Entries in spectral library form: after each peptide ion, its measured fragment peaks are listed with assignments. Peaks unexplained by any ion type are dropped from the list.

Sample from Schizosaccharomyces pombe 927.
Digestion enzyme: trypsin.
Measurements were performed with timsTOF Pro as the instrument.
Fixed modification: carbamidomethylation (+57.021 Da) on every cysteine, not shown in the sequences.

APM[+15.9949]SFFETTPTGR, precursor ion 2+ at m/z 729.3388
{"mz": 403.164, "i": 0.083} = b4+
{"mz": 413.213, "i": 0.055} = y4-NH3+
{"mz": 430.239, "i": 0.198} = y4+
{"mz": 479.194, "i": 0.038} = int. PM[+15.9949]SF
{"mz": 522.241, "i": 0.099} = a5+
{"mz": 531.285, "i": 0.073} = y5+
{"mz": 532.219, "i": 0.035} = b5-H2O+
{"mz": 550.237, "i": 0.058} = b5+
{"mz": 632.335, "i": 0.516} = y6+
{"mz": 645.299, "i": 0.046} = y11++
{"mz": 685.308, "i": 0.085} = y12-NH3++
{"mz": 697.342, "i": 0.147} = parent-CH4SO++
{"mz": 720.335, "i": 0.053} = parent-H2O++
{"mz": 755.302, "i": 0.068} = int. PM[+15.9949]SFFE
{"mz": 761.382, "i": 0.430} = y7+
{"mz": 908.447, "i": 0.692} = y8+
{"mz": 1055.516, "i": 0.337} = y9+
{"mz": 1142.547, "i": 0.409} = y10+
{"mz": 1386.635, "i": 0.745} = y12+
{"mz": 1457.669, "i": 1.000} = parent+
ID confidence: near certain, 99%

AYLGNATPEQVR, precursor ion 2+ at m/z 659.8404
{"mz": 207.111, "i": 0.053} = a2+
{"mz": 235.109, "i": 0.045} = b2+
{"mz": 285.154, "i": 0.039} = int. LGN
{"mz": 356.194, "i": 0.054} = y6-H2O++
{"mz": 491.264, "i": 0.031} = a5+
{"mz": 502.229, "i": 0.112} = b5-NH3+
{"mz": 519.259, "i": 0.023} = b5+
{"mz": 590.294, "i": 0.047} = b6+
{"mz": 611.314, "i": 0.102} = y5-NH3+
{"mz": 628.342, "i": 1.000} = y5+
{"mz": 650.832, "i": 0.024} = parent-H2O++
{"mz": 729.388, "i": 0.571} = y6+
{"mz": 800.427, "i": 0.461} = y7+
{"mz": 914.476, "i": 0.210} = y8+
{"mz": 954.467, "i": 0.096} = y9-NH3+
{"mz": 971.490, "i": 0.748} = y9+
{"mz": 1066.563, "i": 0.031} = y10-H2O+
{"mz": 1084.574, "i": 0.151} = y10+
ID confidence: near certain, 99%